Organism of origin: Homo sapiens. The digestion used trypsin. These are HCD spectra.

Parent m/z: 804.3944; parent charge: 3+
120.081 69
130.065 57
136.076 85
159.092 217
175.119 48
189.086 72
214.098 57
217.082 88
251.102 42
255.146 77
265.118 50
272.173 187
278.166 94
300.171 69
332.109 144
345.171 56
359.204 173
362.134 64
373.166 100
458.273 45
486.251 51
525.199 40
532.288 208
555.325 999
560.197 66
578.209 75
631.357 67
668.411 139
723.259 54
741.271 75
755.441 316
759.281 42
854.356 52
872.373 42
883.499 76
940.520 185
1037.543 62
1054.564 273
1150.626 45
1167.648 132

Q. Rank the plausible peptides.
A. SEN[Deamidated]YTYIWWLNGQSLPVSPR
Certainty: very strong

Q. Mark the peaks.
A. y1 at 175.119, y2 at 272.173, y3 at 359.204, y4 at 458.273, y5 at 555.325, y5(2+) at 278.166, y6 at 668.411, y7 at 755.441, y8 at 883.499, y9 at 940.520, y10 at 1054.564, y11 at 1167.648, b2 at 217.082, b3 at 332.109, b6 at 759.281, b7 at 872.373, y2-17 at 255.146, y10-17 at 1037.543, y11-17 at 1150.626, b5-18 at 578.209, b6-18 at 741.271, b7-18 at 854.356, a2 at 189.086, YT internal at 265.118, IW internal at 300.171, WW-28 internal at 345.171, WW internal at 373.166, IWW internal at 486.251, immonium Y at 136.076, immonium W at 159.092

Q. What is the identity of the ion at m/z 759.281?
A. The identity of the m/z 759.281 peak is b6: the first 6 residues (SENYTY), charge 1+.

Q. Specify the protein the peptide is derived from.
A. Pregnancy-specific beta-1-glycoprotein 1 (PSG1, P11464), residues 266 to 285 (other genes whose proteins hold it: 4).